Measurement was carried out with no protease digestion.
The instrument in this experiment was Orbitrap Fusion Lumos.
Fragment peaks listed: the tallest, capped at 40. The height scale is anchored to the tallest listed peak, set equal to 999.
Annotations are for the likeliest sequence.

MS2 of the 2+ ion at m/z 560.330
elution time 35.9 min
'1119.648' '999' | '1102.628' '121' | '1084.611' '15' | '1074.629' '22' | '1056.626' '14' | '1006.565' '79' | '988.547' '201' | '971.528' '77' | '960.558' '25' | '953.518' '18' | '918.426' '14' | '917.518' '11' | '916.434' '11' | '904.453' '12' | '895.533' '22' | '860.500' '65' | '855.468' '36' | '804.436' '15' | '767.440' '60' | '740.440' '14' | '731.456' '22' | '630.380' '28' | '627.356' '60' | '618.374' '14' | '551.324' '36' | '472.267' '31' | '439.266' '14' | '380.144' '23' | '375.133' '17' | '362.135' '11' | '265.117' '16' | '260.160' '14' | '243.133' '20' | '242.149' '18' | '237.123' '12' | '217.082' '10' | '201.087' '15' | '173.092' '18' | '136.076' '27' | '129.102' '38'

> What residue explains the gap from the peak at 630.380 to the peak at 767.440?
The gap is 137.060, which matches histidine (H), residue mass 137.059.

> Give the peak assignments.
260.160,y2 +QL
630.380,y5 +KLE
767.440,y6 +H
895.533,y7 +K
618.374,b5
731.456,b6 +L
860.500,b7 +E
988.547,b8 +Q
242.149,y2-18
243.133,y2-17
439.266,y7-18^2+
472.267,b4-18
971.528,b8-17
960.558,a8
551.324,p-18^2+
1119.648,p

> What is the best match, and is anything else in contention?
(-17.03)-QLKHKLEQL
Probability correct: 0.99
Alternative assignments: -

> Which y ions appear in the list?
y2, y5, y6 and y7.

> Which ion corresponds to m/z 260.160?
That peak, m/z 260.160, is y2: the last 2 residues (QL), charge 1+.